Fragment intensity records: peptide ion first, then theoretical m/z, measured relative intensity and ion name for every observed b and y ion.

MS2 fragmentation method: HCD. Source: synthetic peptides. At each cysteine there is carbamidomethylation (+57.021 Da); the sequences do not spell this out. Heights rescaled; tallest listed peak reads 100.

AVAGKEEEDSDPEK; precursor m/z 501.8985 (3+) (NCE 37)
147.113 20 y1
171.113 27 b2
242.150 1 b3
276.155 10 y2
373.208 100 y3
488.235 4 y4
575.267 13 y5
603.262 6 y10 2+
631.773 7 y11 2+
667.291 12 y12 2+
690.294 10 y6
716.826 1 y13 2+
819.337 9 y7
948.379 13 y8
1077.422 21 y9
1205.517 1 y10
1262.538 1 y11

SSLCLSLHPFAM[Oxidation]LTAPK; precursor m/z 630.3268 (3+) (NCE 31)
147.113 9 y1
175.071 24 b2
244.166 47 y2
288.155 6 b3
315.203 6 y3
416.250 2 y4
448.186 7 b4
496.268 24 y9 2+
529.334 3 y5
564.797 15 y10 2+
621.339 9 y11 2+
664.855 32 y12 2+
676.370 3 y6
721.397 62 y13 2+
747.407 8 y7
801.413 100 y14 2+
857.955 35 y15 2+
894.475 6 y8
991.528 51 y9
1128.587 10 y10

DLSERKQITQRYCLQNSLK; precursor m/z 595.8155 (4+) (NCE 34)
147.113 22 y1
229.118 9 b2
260.197 6 y2
316.150 1 b3
347.229 3 y3
429.227 3 b7 2+
461.272 3 y4
485.769 2 b8 2+
560.283 3 b13 3+
589.330 3 y5
591.308 3 y9 2+
597.977 2 b14 3+
640.663 4 b15 3+
646.023 5 y15 3+
655.338 4 y10 2+
678.678 2 b16 3+
689.037 8 y16 3+
705.862 11 y11 2+
707.688 1 b17 3+
718.048 100 y17 3+
729.389 4 b6
755.743 3 y18 3+
762.404 7 y12 2+
826.433 2 y13 2+
839.920 1 b13 2+
857.448 2 b7
890.480 1 y14 2+
896.462 2 b14 2+
960.491 4 b15 2+

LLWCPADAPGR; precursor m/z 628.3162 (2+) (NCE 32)
175.119 1 y1
227.175 10 b2
329.193 7 y3
342.177 7 y7 2+
400.230 21 y4
413.255 7 b3
422.193 10 y8 2+
515.257 5 y5
573.285 5 b4
586.294 5 y6
683.347 100 y7
843.378 32 y8
1029.457 24 y9
1142.541 2 y10

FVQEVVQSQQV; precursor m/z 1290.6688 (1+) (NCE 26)
374.203 7 y3
375.203 12 b3
504.245 38 b4
589.294 47 y5
603.314 100 b5
688.362 31 y6
702.382 76 b6
830.441 50 b7
916.473 9 y8
917.473 40 b8
1044.532 8 y9
1045.531 30 b9
1173.590 43 b10

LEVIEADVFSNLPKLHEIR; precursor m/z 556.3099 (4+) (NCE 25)
175.119 4 y1
243.134 97 b2
288.203 8 y2
342.202 32 b3
402.903 6 y10 3+
417.246 2 y3
446.772 15 y7 2+
451.926 31 y11 3+
455.286 12 b4
484.949 10 y12 3+
503.314 4 y8 2+
523.291 3 y13 3+
546.970 9 y14 3+
554.305 3 y4
560.335 20 y9 2+
584.329 30 b5
589.984 9 y15 3+
603.851 64 y10 2+
627.679 32 y16 3+
655.366 10 b6
660.702 31 y17 3+
677.385 100 y11 2+
726.920 23 y12 2+
770.393 28 b7
778.422 21 b14 2+
784.433 22 y13 2+
819.952 50 y14 2+
869.461 11 b8
884.473 65 y15 2+
892.536 6 y7
941.015 12 y16 2+

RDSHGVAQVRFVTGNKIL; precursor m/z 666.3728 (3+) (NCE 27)
132.102 26 y1
245.186 18 y2
277.128 5 b5 2+
326.662 13 b6 2+
362.180 7 b7 2+
426.210 11 b8 2+
553.794 4 b10 2+
676.863 27 b12 2+
727.387 15 b13 2+
755.897 23 b14 2+
812.919 80 b15 2+
851.412 9 b8
876.966 100 b16 2+

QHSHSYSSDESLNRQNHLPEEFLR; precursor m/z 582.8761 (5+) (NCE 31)
175.119 5 y1
245.611 2 b4 2+
266.125 4 b2
288.203 2 y2
289.128 2 b5 2+
395.708 66 y6 2+
414.175 1 b7 2+
435.271 5 y3
452.250 4 y7 2+
515.205 1 b9 2+
564.314 16 y4
584.976 2 y14 3+
627.990 2 y15 3+
666.333 2 y16 3+
669.960 3 b17 3+
693.357 14 y5
695.343 5 y17 3+
724.354 10 y18 3+
778.708 2 y19 3+
790.409 100 y6
807.719 2 y20 3+
833.445 4 y13 2+
903.493 3 y7
935.907 2 b16 2+

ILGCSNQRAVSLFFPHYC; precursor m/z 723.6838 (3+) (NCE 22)
179.048 3 y1
227.175 26 b2
284.197 4 b3
342.112 3 y2
435.684 2 y6 2+
465.235 2 b8 2+
479.171 4 y3
500.753 2 b9 2+
550.287 10 b10 2+
576.224 16 y4
593.803 7 b11 2+
650.346 2 b12 2+
723.880 71 b13 2+
819.896 2 y13 2+
863.412 9 y14 2+
870.360 11 y6
914.470 3 b16 2+
943.427 3 y15 2+
971.938 100 y16 2+
983.444 4 y7
1028.480 23 y17 2+
1070.476 13 y8
1169.545 3 y9

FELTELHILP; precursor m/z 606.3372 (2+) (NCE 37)
116.071 79 y1
229.155 12 y2
277.118 100 b2
390.202 7 b3
435.721 10 b7 2+
479.298 4 y4
491.250 3 b4
492.263 1 b8 2+
592.382 1 y5
620.293 7 b5
733.377 8 b6
822.472 1 y7
870.436 23 b7
935.556 1 y8
983.520 8 b8
1096.604 2 b9

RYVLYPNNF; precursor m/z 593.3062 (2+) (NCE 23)
166.086 12 y1
280.129 8 y2
396.724 3 b6 2+
419.240 4 b3
491.225 38 y4
510.767 8 b8 2+
532.324 20 b4
654.288 6 y5
695.388 100 b5
906.483 18 b7
1020.526 9 b8

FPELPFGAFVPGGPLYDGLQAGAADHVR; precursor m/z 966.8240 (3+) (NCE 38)
175.119 27 y1
245.128 38 b2
274.187 9 y2
374.171 39 b3
411.246 100 y3
487.255 13 b4
526.273 13 y4
584.308 7 b5
597.310 13 y5
668.347 13 y6
725.369 52 y7
788.398 5 b7
796.406 53 y8
859.435 21 b8
897.450 12 y18 2+
924.465 46 y9
1006.503 18 b9
1037.549 8 y10
1094.570 51 y11
1105.572 31 b10
1209.597 36 y12
1316.667 13 b13
1372.660 20 y13
1582.797 6 y15
1793.893 16 y18

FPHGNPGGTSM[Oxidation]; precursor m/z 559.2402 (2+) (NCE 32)
166.053 100 y1
245.128 4 b2
253.085 74 y2
354.133 8 y3
382.187 13 b3
382.677 3 b8 2+
411.154 3 y4
433.201 4 b9 2+
439.209 5 b4
476.717 2 b10 2+
553.252 39 b5
565.229 29 y6
650.305 3 b6
707.326 13 b7
764.347 20 b8
865.395 27 b9
873.352 1 y9
952.427 20 b10
970.405 1 y10

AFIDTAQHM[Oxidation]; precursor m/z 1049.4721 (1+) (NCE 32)
219.113 21 b2
303.112 100 y2
447.224 12 b4
548.271 14 b5
603.255 17 y5
619.309 23 b6
747.367 27 b7
884.426 42 b8